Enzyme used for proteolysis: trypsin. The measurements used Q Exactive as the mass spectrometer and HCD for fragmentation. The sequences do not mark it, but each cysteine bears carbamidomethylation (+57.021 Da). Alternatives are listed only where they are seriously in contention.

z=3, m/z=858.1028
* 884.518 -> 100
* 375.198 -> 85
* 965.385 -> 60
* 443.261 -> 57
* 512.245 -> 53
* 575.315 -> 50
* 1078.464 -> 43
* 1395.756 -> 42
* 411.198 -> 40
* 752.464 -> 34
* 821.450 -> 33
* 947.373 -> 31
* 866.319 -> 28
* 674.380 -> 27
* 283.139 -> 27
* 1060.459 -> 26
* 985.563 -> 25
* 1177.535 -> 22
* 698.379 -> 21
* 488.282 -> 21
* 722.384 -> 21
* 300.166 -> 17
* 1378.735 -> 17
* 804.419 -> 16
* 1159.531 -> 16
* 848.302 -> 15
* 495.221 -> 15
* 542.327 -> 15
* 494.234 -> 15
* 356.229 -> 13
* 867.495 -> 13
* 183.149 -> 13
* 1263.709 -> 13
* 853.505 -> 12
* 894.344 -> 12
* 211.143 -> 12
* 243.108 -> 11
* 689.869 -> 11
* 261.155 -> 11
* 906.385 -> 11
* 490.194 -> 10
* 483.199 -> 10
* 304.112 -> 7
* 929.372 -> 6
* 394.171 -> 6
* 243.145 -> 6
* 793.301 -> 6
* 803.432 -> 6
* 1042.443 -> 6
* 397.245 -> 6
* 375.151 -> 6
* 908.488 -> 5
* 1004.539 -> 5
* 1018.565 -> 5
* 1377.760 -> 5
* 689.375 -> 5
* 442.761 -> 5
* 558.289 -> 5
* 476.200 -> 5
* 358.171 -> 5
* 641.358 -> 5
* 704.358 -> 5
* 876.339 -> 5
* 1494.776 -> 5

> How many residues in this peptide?
The peptide has 23 residues.

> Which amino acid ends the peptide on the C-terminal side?
N (asparagine).

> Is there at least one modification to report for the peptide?
Yes, namely a diglycine remnant of ubiquitin on K22.

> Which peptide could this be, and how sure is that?
ATSDTCTEVIVPANQTPIVSLK(+114.04)N
Estimated confidence: 99%

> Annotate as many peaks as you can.
PI-CO internal 183.149
PI internal 211.143
NQ internal 243.108
PAN internal 283.139
TSD internal 304.112
LK(+114.04) internal 356.229
y2-NH3 358.171
b4 375.151
y2 375.198
PIVS internal 397.245
PANQ internal 411.198
y7++ 442.761
SLK(+114.04) internal 443.261
b5 476.200
y3 488.282
CTEV internal 490.194
PANQT internal 512.245
VSLK(+114.04) internal 542.327
y4-NH3 558.289
y4 575.315
y5 674.380
y12-H2O++ 689.375
y12-NH3++ 689.869
y12++ 698.379
PIVSLK(+114.04) internal 752.464
b8-H2O 848.302
b8 866.319
y7-NH3 867.495
y7 884.518
b9-H2O 947.373
b9 965.385
y8 985.563
b10-H2O 1060.459
b10 1078.464
b11-H2O 1159.531
b11 1177.535
y12-H2O 1377.760
y12-NH3 1378.735
y12 1395.756

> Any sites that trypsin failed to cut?
Count: 0.

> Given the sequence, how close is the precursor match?
m/z (calc) = 858.1023; error = +0.6 ppm.

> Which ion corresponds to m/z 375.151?
The m/z 375.151 peak is b4, meaning the first 4 residues (ATSD), charge 1+.

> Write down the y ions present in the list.
y2, y3, y4, y5, y7, y8 and y12.